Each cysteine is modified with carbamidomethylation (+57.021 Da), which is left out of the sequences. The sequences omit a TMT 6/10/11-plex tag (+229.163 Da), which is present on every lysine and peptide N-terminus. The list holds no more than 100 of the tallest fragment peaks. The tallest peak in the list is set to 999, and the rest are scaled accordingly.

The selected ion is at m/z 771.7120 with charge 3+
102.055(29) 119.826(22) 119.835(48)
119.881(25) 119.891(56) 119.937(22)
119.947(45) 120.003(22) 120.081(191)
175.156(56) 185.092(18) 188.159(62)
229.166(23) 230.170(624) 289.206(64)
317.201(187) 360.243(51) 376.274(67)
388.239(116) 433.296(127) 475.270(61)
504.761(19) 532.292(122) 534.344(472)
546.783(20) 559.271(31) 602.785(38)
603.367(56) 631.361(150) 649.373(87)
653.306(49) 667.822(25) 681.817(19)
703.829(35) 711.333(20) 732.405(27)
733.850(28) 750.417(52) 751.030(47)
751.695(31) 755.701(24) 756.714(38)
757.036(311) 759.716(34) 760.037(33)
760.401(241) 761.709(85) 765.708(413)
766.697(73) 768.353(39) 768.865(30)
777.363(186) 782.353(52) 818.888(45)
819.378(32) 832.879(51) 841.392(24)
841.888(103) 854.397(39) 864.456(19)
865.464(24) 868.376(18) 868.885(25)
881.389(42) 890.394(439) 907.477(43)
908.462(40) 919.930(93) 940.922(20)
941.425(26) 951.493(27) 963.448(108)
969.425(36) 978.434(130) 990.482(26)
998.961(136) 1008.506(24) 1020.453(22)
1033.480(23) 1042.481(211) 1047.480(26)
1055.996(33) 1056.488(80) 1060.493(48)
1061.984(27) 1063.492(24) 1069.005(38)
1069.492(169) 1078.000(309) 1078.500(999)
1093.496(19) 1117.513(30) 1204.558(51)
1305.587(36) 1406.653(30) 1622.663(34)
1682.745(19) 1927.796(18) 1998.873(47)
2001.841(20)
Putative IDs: no peptide assigned

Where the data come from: The sample under study is from Gallus gallus. The sample: strain: specific-pathogen-free chicken; material: bursa of Fabricius; fraction: 8. Protease: trypsin. Precursors were fragmented using HCD; instrument: Q Exactive Plus.